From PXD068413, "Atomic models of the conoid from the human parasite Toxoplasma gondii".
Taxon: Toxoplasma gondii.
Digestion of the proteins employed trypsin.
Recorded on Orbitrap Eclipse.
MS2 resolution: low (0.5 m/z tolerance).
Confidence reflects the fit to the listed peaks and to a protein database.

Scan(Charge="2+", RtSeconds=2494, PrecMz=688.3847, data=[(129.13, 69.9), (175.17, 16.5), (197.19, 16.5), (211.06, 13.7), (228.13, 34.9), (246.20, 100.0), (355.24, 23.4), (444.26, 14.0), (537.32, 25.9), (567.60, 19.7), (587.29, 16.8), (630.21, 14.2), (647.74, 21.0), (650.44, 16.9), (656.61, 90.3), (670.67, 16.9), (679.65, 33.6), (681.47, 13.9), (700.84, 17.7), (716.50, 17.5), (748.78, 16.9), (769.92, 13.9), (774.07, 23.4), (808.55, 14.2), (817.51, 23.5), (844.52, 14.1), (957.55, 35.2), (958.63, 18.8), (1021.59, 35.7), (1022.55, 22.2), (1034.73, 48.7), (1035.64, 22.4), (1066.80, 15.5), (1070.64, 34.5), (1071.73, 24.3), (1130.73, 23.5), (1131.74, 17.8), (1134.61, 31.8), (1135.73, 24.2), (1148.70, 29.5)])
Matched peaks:
175.17: y1
228.13: y2-H2O
246.20: y2
355.24: b3
587.29: y5
679.65: parent-H2O^2
716.50: y6
817.51: y7
1021.59: y9
1022.55: y9 13C
1130.73: b10
1131.74: b10 13C
1134.61: y10
1135.73: y10 13C
Peptide: KLIGM[Oxidation]TELIDAR
Conf.: firm, 99%
Chemical formula: C59H106N16O19S
Theoretical neutral mass: 1374.7541 Da
Matched intensity: 39%
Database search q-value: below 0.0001
Taxon: Toxoplasma gondii
Precursor neutral mass: 1374.755 Da
Order not fixed by the main ion series: K1-L2, G4-M5, L8-D10